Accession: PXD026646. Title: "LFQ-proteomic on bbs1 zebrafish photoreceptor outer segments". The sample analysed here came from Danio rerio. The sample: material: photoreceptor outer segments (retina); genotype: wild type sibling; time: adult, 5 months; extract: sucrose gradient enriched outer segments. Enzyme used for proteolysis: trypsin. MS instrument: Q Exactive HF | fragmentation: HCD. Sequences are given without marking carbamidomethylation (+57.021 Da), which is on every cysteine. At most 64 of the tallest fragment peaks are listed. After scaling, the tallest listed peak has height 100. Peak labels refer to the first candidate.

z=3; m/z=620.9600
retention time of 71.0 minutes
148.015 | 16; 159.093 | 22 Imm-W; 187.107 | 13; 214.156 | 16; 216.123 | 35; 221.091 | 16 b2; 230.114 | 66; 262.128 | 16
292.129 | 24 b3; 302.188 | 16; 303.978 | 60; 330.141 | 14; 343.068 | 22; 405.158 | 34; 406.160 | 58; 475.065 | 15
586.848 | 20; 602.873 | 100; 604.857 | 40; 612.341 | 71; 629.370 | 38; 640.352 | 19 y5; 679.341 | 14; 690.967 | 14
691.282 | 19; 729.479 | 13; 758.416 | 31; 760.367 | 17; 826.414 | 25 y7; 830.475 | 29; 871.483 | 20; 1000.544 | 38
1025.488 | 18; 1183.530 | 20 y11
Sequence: YGAVWTGDNAADWGHLK
Reliability: 0.90
Alternatives: none
Calculated monoisotopic mass: 1859.8591 Da
Explained intensity: 13%
Precursor neutral mass: 1859.858 Da
Order not fixed by the main ion series: Y1-G2, V4-T6, G7-A10, A11-D12, W13-K17